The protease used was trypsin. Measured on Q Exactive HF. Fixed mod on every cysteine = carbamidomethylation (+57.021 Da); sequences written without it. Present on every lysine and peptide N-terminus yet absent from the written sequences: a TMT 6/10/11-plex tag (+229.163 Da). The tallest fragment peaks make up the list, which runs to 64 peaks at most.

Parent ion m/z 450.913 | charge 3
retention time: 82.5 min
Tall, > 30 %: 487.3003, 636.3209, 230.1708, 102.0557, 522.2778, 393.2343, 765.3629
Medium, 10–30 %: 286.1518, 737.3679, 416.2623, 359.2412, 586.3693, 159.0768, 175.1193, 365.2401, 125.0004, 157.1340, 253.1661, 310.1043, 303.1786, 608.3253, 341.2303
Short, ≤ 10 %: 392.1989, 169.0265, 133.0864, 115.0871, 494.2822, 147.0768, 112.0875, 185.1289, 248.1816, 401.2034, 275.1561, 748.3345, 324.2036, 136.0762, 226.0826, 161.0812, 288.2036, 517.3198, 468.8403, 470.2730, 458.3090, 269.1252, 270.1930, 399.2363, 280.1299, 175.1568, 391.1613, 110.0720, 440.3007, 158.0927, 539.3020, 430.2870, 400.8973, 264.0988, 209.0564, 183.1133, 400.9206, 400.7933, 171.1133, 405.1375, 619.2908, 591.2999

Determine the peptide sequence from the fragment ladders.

Converting the precursor at m/z 450.913 (3+) to neutral mass gives 1349.717 Da.

We read the y series from the C-terminus, starting from water plus a proton (19.018):
y1 147.0768: +128.0590 = Q
y2 303.1786: +156.1018 = R
y3 416.2623: +113.0837 = L/I
y4 487.3003: +71.0380 = A
y5 586.3693: +99.0690 = V
What is left from the last y ion to MH+: 764.36 = a stretch that the mass alone does not identify

b series, reading in from the N-terminus, initial value a proton (1.007):
b1 393.2343: +392.2270 = Y with the terminal +229.16
b2 522.2778: +129.0435 = E
b3 636.3209: +114.0431 = N
b4 765.3629: +129.0420 = E

Sequence matched: YENEVALRQ (theoretical mass 1349.714 Da). The mass differences alone cannot distinguish L from I.

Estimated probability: 99%
Assigned peaks: 147.0768 = y1, 303.1786 = y2, 416.2623 = y3, 487.3003 = y4, 586.3693 = y5, 393.2343 = b1, 522.2778 = b2, 636.3209 = b3, 765.3629 = b4, 286.1518 = y2-NH3, 399.2363 = y3-NH3, 470.2730 = y4-NH3, 619.2908 = b3-NH3, 748.3345 = b4-NH3, 365.2401 = a1, 494.2822 = a2, 608.3253 = a3, 737.3679 = a4, 157.1340 = internal AL-CO, 171.1133 = internal VA, 185.1289 = internal AL, 270.1930 = internal LR, 341.2303 = internal ALR, 440.3007 = internal VALR, 102.0557 = imm(E), 112.0875 = imm(R-NH3), 136.0762 = imm(Y), 230.1708 = intact tag